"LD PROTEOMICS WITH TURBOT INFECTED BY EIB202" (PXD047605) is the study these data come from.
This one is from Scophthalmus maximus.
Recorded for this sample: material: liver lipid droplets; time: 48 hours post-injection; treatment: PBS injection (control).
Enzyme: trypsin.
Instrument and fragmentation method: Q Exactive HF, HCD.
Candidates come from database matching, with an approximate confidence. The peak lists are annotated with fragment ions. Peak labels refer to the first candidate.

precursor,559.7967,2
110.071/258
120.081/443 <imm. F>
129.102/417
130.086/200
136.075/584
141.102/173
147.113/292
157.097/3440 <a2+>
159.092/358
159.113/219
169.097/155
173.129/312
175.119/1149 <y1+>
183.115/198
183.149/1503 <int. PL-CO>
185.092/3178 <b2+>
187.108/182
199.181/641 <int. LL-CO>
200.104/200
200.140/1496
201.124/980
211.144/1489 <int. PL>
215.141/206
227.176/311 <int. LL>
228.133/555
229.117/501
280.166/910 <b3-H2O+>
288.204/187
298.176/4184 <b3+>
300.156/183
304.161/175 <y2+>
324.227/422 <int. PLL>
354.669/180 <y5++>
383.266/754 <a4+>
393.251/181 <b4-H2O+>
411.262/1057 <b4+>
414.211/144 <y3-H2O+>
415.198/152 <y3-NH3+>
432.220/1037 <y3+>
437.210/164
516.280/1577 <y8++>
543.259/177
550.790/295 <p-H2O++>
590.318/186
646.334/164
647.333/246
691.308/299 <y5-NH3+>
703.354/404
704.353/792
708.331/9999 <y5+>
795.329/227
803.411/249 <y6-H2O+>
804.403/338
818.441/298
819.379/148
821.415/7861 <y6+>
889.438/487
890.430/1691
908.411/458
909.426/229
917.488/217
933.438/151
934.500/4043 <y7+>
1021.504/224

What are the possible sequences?
SPLLFEQER
Conf.: firm

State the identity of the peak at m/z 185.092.
Assignment for m/z 185.092: b2+, i.e. the first 2 residues (SP), charge 1+.

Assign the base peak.
The peak at m/z 708.331 belongs to y5+, i.e. the last 5 residues (FEQER), charge 1+.

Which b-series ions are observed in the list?
b2, b3 and b4.